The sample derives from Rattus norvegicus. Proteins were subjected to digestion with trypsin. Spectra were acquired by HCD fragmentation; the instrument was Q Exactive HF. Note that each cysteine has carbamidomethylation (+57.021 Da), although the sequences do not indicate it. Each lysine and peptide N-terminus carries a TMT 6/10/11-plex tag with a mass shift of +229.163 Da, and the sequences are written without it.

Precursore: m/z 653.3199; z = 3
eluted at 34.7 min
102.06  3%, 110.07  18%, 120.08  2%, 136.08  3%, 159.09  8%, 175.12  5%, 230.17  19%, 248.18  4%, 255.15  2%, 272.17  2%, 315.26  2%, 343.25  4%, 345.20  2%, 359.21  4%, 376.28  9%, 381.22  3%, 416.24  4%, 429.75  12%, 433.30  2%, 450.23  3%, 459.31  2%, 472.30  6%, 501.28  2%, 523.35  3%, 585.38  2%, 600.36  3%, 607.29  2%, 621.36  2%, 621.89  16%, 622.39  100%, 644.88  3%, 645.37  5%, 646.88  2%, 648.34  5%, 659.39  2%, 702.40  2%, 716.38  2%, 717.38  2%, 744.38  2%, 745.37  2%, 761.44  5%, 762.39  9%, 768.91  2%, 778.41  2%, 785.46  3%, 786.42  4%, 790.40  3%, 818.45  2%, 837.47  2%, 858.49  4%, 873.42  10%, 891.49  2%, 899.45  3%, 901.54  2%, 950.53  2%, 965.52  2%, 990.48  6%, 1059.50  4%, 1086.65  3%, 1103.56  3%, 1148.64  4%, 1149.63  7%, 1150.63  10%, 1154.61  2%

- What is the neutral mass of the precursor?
  Taking the proton mass 1.00728 off the m/z and then multiplying by 3 gives 1956.938 Da.

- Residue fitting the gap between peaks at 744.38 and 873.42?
  The gap comes to 129.04. The residue that fits is glutamate (E), residue mass 129.04.

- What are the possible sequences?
  YTYSEWHNFTQPR - 99%

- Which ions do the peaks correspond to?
  175.12,y1
272.17,y2
501.28,y4
648.34,y5
762.39,y6
899.45,y7
450.23,y7++
744.38,b4
873.42,b5
1059.50,b6
255.15,y2-NH3
745.37,y6-NH3
716.38,a4
102.06,imm. E
110.07,imm. H
120.08,imm. F
136.08,imm. Y
159.09,imm. W
230.17,cleaved tag

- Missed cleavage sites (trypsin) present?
  The peptide contains none.

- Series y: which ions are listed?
  y1, y2, y4, y5, y6 and y7.